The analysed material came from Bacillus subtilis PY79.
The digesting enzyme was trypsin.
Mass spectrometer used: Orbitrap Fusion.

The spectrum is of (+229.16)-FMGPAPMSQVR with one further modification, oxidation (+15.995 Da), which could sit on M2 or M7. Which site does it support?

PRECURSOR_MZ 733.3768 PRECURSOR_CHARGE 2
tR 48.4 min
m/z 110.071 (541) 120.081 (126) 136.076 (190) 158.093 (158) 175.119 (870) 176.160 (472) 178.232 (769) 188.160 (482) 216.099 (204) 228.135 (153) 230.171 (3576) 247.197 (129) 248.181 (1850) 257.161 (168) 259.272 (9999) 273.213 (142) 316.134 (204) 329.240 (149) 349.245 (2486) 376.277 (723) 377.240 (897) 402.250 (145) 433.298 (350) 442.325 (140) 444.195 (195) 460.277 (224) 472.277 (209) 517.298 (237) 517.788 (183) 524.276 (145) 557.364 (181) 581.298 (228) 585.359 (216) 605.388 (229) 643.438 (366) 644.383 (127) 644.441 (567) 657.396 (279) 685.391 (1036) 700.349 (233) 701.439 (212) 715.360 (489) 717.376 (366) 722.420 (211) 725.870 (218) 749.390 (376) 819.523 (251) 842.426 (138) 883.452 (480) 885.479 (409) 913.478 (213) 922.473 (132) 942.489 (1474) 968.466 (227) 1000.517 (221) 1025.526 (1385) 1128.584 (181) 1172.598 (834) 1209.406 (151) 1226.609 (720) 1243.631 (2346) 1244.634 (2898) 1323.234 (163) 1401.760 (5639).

Assigned site M2: (+229.16)-FM(+15.99)GPAPMSQVR. Agreement with b5 at 749.390, y8 at 885.479 and y9 at 942.489 is found for M2 but not for M7.

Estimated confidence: confident
Ions assigned: [(175.119, "y1"), (402.250, "y3"), (717.376, "y6"), (885.479, "y8"), (942.489, "y9"), (377.240, "b1"), (524.276, "b2"), (581.298, "b3"), (749.390, "b5"), (158.093, "y1-NH3"), (257.161, "y2-NH3"), (700.349, "y6-NH3"), (1025.526, "y10-CH4SO"), (460.277, "b2-CH4SO"), (517.298, "b3-CH4SO"), (685.391, "b5-CH4SO"), (1000.517, "b8-CH4SO"), (1128.584, "b9-CH4SO"), (349.245, "a1"), (120.081, "immonium F"), (230.171, "tag ion")]
Likely also present: (+229.16)-AGNIHVPIGK(+229.16), charge 2, m/z 732.46; its peaks: y1 376.277, y2 433.298, b3 472.277, b4 585.359, y4 643.438, b5 722.420